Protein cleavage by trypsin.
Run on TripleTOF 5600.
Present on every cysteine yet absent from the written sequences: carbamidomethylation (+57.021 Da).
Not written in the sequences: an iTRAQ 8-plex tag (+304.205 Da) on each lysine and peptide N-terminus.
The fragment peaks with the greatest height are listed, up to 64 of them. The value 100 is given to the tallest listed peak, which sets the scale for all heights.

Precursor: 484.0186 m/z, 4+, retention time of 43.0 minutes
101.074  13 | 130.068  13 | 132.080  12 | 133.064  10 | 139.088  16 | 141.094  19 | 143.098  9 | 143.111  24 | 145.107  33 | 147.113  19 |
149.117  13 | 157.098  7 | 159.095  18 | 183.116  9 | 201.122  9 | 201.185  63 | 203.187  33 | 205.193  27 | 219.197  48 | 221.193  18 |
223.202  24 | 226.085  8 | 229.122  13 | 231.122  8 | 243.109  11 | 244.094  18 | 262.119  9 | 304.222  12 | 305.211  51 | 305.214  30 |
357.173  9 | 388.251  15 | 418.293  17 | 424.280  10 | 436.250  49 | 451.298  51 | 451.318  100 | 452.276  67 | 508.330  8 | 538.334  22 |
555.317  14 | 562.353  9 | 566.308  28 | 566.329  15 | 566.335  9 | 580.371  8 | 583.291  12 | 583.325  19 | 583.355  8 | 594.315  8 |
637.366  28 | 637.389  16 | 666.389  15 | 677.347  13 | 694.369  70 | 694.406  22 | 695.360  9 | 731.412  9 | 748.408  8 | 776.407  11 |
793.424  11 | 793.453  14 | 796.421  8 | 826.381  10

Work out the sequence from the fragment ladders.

Taking the precursor at m/z 484.0186 with its charge of 4+, we get a neutral mass of 1932.045 Da.

Reading from the C-terminal end, the y series starts at water plus a proton (19.018):
y1 451.318: +432.300 = K(+304.21)
y2 580.371: +129.053 = E
y3 637.389: +57.018 = G
Subtract the last y ion from the whole peptide (MH+): 1295.66 = a gap, left open

b ladder, starting at 1.007 for a proton, read from the N-terminus:
b1 452.276: +451.269 = F with the terminal +304.21
b2 566.329: +114.053 = N
b3 694.369: +128.040 = Q
b4 793.453: +99.084 = V

From b 793.453, y 637.389 and the neutral mass: 503.22 = a gap, left open

From these steps alone: FNQV<gap 503.22>GEK.

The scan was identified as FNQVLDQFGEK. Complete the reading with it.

503.22: LDQF, 503.238 by calculation
Peptide mass: 1932.057 Da (calculated).

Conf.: high
Fragment annotation:
y_1	451.318
y_2	580.371
y_3	637.389
b_1	452.276
b_2	566.329
b_3	694.369
b_4	793.453
y_2-H2O	562.353
b_3-NH3	677.347
a_1	424.280
a_2	538.334
a_3	666.389
cleaved tag	305.214